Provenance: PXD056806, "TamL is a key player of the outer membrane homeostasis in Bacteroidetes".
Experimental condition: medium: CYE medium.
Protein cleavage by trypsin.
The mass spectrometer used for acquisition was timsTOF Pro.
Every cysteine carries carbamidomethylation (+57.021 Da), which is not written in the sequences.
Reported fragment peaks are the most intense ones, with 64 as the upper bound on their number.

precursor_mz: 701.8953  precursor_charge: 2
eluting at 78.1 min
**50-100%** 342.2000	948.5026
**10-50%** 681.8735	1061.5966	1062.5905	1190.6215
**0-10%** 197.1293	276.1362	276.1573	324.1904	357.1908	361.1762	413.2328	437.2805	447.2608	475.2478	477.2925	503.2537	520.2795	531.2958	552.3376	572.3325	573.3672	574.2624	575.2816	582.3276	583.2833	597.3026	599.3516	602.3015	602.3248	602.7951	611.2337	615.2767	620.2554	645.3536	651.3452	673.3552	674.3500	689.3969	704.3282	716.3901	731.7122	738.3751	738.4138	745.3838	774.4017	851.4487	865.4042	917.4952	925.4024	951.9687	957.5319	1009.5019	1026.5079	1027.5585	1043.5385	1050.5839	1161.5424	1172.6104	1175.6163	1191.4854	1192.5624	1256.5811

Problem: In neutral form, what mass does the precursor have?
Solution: The expression (m/z − 1.00728) × 2 evaluates to 1401.776 Da.

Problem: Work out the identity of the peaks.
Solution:
- y_2, 276.1573
- y_7, 851.4487
- y_8, 948.5026
- y_9, 1061.5966
- y_9²⁺, 531.2958
- y_10, 1190.6215
- y_11²⁺, 645.3536
- b_3, 342.2000
- b_5, 552.3376
- b_8, 957.5319
- y_10-H2O, 1172.6104
- b_3-H2O, 324.1904
- b_4-H2O, 437.2805
- int PYEIVA, 673.3552
- y_9 isotope, 1062.5905

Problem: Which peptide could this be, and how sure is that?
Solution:
#1 IVELPYEIVAEK (99%)

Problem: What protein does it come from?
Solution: Large ribosomal subunit protein bL9 (rplI, A5FE75), residues 135 to 146.

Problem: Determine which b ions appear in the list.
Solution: b3, b5 and b8.